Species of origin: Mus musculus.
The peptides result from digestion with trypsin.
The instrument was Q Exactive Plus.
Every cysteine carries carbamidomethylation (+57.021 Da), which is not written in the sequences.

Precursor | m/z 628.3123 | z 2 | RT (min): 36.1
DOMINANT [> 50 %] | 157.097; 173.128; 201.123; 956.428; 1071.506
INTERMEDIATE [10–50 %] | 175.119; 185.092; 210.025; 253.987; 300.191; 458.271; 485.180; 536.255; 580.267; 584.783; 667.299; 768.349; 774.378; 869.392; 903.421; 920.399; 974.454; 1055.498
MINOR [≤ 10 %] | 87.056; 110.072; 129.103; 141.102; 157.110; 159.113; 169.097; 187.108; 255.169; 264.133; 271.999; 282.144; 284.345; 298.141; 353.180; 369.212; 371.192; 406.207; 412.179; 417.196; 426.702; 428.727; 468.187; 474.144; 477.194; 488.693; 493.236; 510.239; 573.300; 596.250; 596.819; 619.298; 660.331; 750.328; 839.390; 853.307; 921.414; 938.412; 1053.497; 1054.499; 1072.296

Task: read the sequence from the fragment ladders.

The precursor at m/z 628.3123, charge 2+, has a neutral mass of 1254.610 Da.

y ions, from the C-terminus, starting at water plus a proton (19.018):
y1 175.119: +156.101 = R
y(n) 406.207: +231.088 = a gap, left open
y(n) 493.236: +87.029 = S
y(n) 580.267: +87.031 = S
y(n) 667.299: +87.032 = S
y(n) 768.349: +101.050 = T
y(n) 869.392: +101.043 = T
y(n) 956.428: +87.036 = S
y(n) 1055.498: +99.070 = V
Delta (MH+ - last y): 200.12 = a gap that could be L/I + S, or T + V

b series, read from the N-terminus, beginning at a proton (1.007):
b2 201.123: +200.116 = a gap that could be L/I + S, or T + V
b3 300.191: +99.068 = V

Result: [200.116 Da]VSTTSSS[231.088 Da]R, incomplete where a mass is shown.

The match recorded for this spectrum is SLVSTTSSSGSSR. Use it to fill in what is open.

- SL: calculated 200.116, observed 200.116
- GSS: calculated 231.086, observed 231.088
Peptide mass: 1254.605 Da (calculated).

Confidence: 99%
Fragment assignments: {"201.12": "b2+", "956.43": "y10+", "173.13": "a2+", "768.35": "y8+", "667.30": "y7+", "869.39": "y9+", "1055.50": "y11+", "300.19": "b3+", "580.27": "y6+", "175.12": "y1+", "169.10": "int. VS-H2O", "493.24": "y5+", "187.11": "int. VS", "157.11": "y1-H2O+", "406.21": "y4+", "938.41": "y10-H2O+", "619.30": "parent-H2O++", "159.11": "int. VS-CO", "369.21": "b4-H2O+", "750.33": "y8-H2O+"}
Another precursor seems to contribute: SPPAENSDSPVR (2+, m/z 628.30): b2+ 185.09, b3+ 282.14, b4+ 353.18, y4+ 458.27, y5+ 573.30, y6+ 660.33, y7+ 774.38, y8+ 903.42, y9+ 974.45, y10+ 1071.51